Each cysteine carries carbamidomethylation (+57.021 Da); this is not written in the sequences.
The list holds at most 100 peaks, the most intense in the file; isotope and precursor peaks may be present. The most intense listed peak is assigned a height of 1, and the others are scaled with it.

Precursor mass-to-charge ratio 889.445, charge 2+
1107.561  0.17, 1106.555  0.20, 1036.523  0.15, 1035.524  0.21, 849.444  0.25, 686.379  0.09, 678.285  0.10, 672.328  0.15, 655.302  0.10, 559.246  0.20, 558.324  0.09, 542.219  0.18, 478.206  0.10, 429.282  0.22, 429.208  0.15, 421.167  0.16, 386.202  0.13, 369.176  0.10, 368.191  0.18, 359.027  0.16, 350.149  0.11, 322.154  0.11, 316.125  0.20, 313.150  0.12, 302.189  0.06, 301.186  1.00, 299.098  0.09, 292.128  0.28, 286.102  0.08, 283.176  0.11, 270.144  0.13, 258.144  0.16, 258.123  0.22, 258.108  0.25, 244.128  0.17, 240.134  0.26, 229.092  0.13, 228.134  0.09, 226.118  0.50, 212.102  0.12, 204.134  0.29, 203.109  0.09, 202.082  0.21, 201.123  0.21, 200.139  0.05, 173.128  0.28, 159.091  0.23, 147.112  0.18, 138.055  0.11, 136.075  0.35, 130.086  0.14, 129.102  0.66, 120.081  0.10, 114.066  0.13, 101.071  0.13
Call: (carb)-SISNNLAWYQEKPGK
P(correct): 85%
PTMs: carbamylation on the N-terminus
Calculated mass: 1776.8795 Da
Source protein: Ig-like domain-containing protein (ENSRNOG00000065855, A0A0G2JW41)
Location: 28-42
Organism: Rattus norvegicus
Observed mass: 1776.875 Da
Identified fragments: 101.071 (imm. Q), 129.102 (y1-18), 130.086 (y1-17), 136.075 (imm. Y), 147.112 (y1), 159.091 (imm. W), 173.128 (int(IS-28)), 200.139 (int(NL-28)), 201.123 (int(IS)), 202.082 (int(SN)), 204.134 (y2), 226.118 (b2-18), 228.134 (int(NL)), 229.092 (int(NN)), 240.134 (int(EK-18)), 244.128 (b2), 258.108 (int(QE)), 258.123 (int(AW)), 258.144 (int(EK)), 283.176 (y3-18), 292.128 (int(YQ)), 301.186 (y3), 302.189 (y3 M+1), 313.150 (b3-18), 316.125 (int(SNN)), 322.154 (int(WY-28)), 350.149 (int(WY)), 368.191 (int(QEK-18)), 386.202 (int(QEK)), 429.208 (int(ISNN)), 429.282 (y4), 478.206 (int(WYQ)), 542.219 (b5-17), 558.324 (y5), 559.246 (b5), 655.302 (b6-17), 672.328 (b6), 686.379 (y6), 849.444 (y7), 1035.524 (y8), 1036.523 (y8 M+1), 1106.555 (y9), 1107.561 (y9 M+1)

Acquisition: Biological source: Rattus norvegicus. The sample: method: nanoLC-MS/MS, data-dependent acquisition, label-free. Enzyme: trypsin.